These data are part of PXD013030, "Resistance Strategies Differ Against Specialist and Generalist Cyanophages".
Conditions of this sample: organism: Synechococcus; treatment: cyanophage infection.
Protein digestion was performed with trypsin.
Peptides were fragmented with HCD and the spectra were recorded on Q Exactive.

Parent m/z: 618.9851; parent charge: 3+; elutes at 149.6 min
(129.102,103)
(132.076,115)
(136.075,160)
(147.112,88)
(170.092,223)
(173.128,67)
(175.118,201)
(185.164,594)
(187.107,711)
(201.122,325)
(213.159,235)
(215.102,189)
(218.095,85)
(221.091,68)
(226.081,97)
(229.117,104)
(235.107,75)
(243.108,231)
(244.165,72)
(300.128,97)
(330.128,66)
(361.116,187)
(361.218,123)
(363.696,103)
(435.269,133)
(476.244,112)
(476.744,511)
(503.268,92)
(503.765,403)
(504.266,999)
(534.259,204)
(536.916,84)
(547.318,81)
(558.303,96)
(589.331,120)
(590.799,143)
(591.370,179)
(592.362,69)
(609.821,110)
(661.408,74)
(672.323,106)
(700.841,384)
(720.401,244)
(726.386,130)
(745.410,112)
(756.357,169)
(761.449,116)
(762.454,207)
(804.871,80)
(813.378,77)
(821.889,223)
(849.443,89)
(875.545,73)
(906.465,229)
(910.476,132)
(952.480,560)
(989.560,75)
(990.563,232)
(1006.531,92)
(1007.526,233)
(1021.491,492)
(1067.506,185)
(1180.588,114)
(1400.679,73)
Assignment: LVNQGYLDPEHLDSVR [confident, 99%]
Mods: none
Molecular formula: C81H127N23O27
Intensity explained: 38%
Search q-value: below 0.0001
Order not fixed by the main ion series: L1-V2, N3-Q4, P9-E10, S14-V15
Ions assigned:
- 175.118: y1
- 361.218: y3
- 476.244: y4
- 589.331: y5
- 726.386: y6
- 363.696: y6 2+
- 952.480: y8
- 476.744: y8 2+
- 1067.506: y9
- 534.259: y9 2+
- 1180.588: y10
- 590.799: y10 2+
- 672.323: y11 2+
- 1400.679: y12
- 700.841: y12 2+
- 821.889: y14 2+
- 213.159: b2
- 756.357: y13-NH3 2+
- 813.378: y14-NH3 2+
- 185.164: a2
- 300.128: NQG internal
- 136.075: Imm-Y
Likely interfering peptide: DVDGEEGVFLR, 2+, precursor 618.30. Ions: b2 215.102, b3 330.128, y3 435.269, y6 720.401, y7 849.443, y8 906.465, y9 1021.491